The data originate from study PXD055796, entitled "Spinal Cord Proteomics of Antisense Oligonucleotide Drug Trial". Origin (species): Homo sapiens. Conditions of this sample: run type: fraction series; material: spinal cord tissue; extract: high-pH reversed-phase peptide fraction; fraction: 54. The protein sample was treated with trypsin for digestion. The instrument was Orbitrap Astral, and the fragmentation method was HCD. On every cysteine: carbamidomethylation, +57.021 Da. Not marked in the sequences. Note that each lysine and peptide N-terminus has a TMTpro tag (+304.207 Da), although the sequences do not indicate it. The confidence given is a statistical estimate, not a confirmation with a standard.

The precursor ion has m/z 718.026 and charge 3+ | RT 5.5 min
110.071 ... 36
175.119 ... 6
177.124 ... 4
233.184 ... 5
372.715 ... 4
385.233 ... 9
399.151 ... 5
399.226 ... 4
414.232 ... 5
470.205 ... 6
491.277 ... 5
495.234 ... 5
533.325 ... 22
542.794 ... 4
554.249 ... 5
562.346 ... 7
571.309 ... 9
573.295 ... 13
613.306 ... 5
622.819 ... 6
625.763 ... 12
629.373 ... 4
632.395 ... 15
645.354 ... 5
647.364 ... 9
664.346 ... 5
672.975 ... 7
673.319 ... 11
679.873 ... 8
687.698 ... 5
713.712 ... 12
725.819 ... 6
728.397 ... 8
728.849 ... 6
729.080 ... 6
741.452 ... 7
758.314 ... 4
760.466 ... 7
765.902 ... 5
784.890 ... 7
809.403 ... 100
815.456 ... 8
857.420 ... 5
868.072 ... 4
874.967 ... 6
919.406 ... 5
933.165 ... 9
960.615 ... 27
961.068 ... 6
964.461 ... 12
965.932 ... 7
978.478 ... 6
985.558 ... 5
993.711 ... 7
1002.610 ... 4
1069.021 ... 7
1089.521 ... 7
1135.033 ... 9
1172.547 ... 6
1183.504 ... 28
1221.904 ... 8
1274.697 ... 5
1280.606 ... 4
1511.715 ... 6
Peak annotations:
ion	m/z
imm. H	110.071
b_2	533.325
b_3	632.395
b_7++	573.295
b_4++	385.233
y_1	175.119
y_10-CH4SO	1172.547
y_8-H2O++	495.234
Leading candidate: VEVHFNDQVEEM[+15.9949]SIR
Assignment confidence: 90%
Formula: C86[13C]7H147N23[15N]2O31S | Matched intensity: 19% | Bond coverage: 5 of 14 | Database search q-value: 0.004 | Protein's organism: Homo sapiens | Residues whose order the peaks leave open: V1-E2, F5-D7, Q8-I14